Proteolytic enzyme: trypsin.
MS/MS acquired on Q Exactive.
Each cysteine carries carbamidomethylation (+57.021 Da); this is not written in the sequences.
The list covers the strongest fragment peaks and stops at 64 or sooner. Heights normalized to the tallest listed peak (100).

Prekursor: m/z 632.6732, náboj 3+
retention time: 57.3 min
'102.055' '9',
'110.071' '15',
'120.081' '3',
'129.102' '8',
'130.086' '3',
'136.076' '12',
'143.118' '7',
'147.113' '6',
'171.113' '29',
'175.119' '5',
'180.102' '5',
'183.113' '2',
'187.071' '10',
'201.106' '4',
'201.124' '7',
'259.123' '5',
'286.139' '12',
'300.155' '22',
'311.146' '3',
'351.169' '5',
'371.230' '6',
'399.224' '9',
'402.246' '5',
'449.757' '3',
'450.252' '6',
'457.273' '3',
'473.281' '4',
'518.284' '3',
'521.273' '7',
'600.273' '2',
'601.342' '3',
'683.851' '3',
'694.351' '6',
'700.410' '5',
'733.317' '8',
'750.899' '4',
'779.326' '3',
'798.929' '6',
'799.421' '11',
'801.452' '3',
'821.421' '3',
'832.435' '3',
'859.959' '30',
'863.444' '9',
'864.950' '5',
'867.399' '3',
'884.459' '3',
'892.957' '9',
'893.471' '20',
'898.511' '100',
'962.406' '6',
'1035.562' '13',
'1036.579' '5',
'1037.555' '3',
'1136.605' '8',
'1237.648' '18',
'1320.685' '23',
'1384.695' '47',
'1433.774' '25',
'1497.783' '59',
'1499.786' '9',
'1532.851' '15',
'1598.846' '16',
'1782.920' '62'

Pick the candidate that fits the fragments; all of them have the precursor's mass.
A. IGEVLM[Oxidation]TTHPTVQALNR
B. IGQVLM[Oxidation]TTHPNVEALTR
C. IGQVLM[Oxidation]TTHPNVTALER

Option A.

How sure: 0.99
Fragment assignments: imm E at 102.06, imm H at 110.07, a2 at 143.12, b2 at 171.11, y1 at 175.12, TV-18 internal at 183.11, GE internal at 187.07, TV internal at 201.12, GEV internal at 286.14, b3 at 300.16, a4 at 371.23, b4 at 399.22, y3 at 402.25, y8(2+) at 449.76, y4 at 473.28, y9(2+) at 518.28, y5 at 601.34, y12-18(2+) at 683.85, y6 at 700.41, y14(2+) at 798.93, y7 at 801.45, y15(2+) at 863.44, y8 at 898.51, y9 at 1035.56, y10 at 1136.61, y11 at 1237.65, y12 at 1384.70, y13 at 1497.78, y14-64 at 1532.85, y16 at 1782.92